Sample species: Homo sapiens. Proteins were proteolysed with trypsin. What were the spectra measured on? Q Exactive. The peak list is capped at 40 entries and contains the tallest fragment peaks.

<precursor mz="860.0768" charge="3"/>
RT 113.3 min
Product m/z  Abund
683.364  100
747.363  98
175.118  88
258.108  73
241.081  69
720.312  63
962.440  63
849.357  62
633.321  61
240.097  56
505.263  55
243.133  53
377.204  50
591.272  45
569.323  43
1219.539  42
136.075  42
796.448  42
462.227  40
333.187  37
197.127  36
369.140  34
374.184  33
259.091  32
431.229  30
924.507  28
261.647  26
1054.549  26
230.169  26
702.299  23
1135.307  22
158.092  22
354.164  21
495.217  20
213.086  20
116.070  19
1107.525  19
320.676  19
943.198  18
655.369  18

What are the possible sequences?
[TMT6plex]-M[Oxidation]QQNIQELEEQLEEEESAR
Assignment confidence: confident, 99%

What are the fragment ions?
* 158.092 = y1-NH3
* 175.118 = y1
* 230.169 = tag ion
* 240.097 = internal QE-H2O
* 241.081 = internal EE-H2O
* 243.133 = internal EL
* 258.108 = internal QE
* 259.091 = internal EE
* 333.187 = y3
* 377.204 = b1
* 462.227 = y4
* 505.263 = b2
* 569.323 = b3-CH4SO
* 591.272 = y5
* 633.321 = b3
* 683.364 = b4-CH4SO
* 702.299 = y6-H2O
* 720.312 = y6
* 747.363 = b4
* 796.448 = b5-CH4SO
* 849.357 = y7
* 924.507 = b6-CH4SO
* 962.440 = y8
* 1219.539 = y10

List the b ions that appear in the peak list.
b1, b2, b3 and b4.